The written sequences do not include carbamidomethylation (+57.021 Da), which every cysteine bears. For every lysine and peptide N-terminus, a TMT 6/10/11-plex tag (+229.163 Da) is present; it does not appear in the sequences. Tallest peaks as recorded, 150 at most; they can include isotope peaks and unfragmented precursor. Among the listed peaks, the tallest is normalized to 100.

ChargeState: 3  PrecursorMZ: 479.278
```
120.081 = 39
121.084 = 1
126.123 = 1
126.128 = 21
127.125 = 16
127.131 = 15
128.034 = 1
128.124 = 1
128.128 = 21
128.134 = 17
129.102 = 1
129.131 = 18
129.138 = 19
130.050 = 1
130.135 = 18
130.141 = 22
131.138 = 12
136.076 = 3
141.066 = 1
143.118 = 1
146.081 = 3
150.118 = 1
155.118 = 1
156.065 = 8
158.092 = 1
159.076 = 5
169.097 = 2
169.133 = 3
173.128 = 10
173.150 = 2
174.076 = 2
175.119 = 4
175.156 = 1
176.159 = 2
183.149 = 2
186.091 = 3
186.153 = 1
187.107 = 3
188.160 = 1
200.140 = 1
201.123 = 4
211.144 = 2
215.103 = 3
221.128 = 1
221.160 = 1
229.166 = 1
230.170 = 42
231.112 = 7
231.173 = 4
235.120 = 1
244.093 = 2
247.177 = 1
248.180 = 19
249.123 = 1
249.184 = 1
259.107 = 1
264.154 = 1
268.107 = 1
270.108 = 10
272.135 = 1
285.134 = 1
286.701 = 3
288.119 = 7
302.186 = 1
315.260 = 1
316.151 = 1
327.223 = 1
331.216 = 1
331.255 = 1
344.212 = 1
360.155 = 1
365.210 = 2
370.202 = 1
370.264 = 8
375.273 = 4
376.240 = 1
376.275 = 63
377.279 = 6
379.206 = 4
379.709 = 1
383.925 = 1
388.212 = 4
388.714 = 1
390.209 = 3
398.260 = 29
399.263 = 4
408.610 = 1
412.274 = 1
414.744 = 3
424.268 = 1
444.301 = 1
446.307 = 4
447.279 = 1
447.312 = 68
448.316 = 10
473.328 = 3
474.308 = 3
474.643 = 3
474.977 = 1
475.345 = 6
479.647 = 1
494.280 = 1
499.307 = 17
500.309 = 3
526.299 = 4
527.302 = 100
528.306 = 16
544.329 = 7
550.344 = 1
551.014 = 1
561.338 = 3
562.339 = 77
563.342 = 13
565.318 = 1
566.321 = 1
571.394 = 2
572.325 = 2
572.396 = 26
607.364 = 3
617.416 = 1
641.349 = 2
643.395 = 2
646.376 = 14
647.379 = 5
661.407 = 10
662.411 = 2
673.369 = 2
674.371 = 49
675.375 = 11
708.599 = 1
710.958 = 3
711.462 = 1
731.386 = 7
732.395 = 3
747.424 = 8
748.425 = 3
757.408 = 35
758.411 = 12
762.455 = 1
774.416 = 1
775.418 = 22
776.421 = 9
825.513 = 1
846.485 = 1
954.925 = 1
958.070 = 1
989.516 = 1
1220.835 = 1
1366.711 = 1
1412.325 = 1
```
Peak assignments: y1 +K (376.275), y2 +A (447.312), y3 +D (562.339), y4 +V (661.407), y5 +T (762.455), b1 +P (327.223), b2 +A (398.260), b3 +E (527.302), b4 +F (674.371), b5 +T (775.418), b7 +VD (989.516), y3-H2O (544.329), y4-H2O (643.395), b5-H2O (757.408), a2 (370.264), a3 (499.307), a4 (646.376), a5 (747.424), internal TV-CO (173.128), internal VD-CO (187.107), internal TV (201.123), internal VD (215.103), internal FT-CO (221.128), internal FT-H2O (231.112), internal FT (249.123), internal TVD (316.151), imm. F (120.081), tag ion (230.170), reporter ion (126.123), reporter ion (126.128), reporter ion (127.125), reporter ion (127.131), reporter ion (128.124), reporter ion (128.128), reporter ion (128.134), reporter ion (129.131), reporter ion (129.138), reporter ion (130.135), reporter ion (130.141), reporter ion (131.138), imm. F iso1 (121.084), tag ion iso1 (231.173), y1 iso1 (377.279), b2 iso1 (399.263), y2 iso1 (448.316), a3 iso1 (500.309), b3 iso1 (528.306), y3 iso1 (563.342), a4 iso1 (647.379), y4 iso1 (662.411), b4 iso1 (675.375), a5 iso1 (748.425), b5-H2O iso1 (758.411), b5 iso1 (776.421)
Peptide: PAEFTVDAK
How sure: high, 99%
PTMs: only the fixed ones; Calculated monoisotopic mass: 1434.8124 Da; Protein: Filamin-A (FLNA, P21333); Species: Homo sapiens; Observed mass: 1434.812 Da; Order not fixed by the main ion series: none

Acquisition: The biological material was derived from Homo sapiens. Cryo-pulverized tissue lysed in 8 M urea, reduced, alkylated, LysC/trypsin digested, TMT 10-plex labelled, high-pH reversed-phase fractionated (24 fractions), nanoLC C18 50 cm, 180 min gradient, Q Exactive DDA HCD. Conditions of this sample: material: lung tissue; clinical group: never-smoker lung adenocarcinoma without EGFR or ALK alteration; extract: tryptic peptides, high-pH reversed-phase fraction, global proteome; fraction: 10. Proteolysis: trypsin. Peptides were fragmented with HCD and the spectra were recorded on Q Exactive.